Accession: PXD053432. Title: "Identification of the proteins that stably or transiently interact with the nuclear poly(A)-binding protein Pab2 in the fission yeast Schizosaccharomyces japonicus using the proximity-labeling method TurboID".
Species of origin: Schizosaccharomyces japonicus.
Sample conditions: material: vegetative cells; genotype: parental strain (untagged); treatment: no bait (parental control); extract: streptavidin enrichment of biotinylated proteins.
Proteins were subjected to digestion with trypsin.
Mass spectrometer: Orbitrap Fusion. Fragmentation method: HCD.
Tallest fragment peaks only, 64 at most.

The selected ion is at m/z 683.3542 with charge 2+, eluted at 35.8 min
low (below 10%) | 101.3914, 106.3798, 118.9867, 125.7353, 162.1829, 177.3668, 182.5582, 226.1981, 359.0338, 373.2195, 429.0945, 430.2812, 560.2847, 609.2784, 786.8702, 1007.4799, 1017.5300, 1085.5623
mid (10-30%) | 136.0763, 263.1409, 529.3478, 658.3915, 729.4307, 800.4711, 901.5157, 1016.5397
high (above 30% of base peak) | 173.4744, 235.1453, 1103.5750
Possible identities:
- YVSDTAAEVAAIR (very high)
Modified residues: none
Molecular formula: C59H96N16O21
Monoisotopic mass: 1364.6936 Da
Matched intensity: 73%
Backbone bonds with an ion: 9 of 12
Observed mass: 1364.694 Da
Peak identities: 136.0763 = immonium Y, 235.1453 = a2, 263.1409 = b2, 430.2812 = y4, 529.3478 = y5, 658.3915 = y6, 729.4307 = y7, 800.4711 = y8, 901.5157 = y9, 1007.4799 = b10, 1016.5397 = y10, 1085.5623 = y11-H2O, 1103.5750 = y11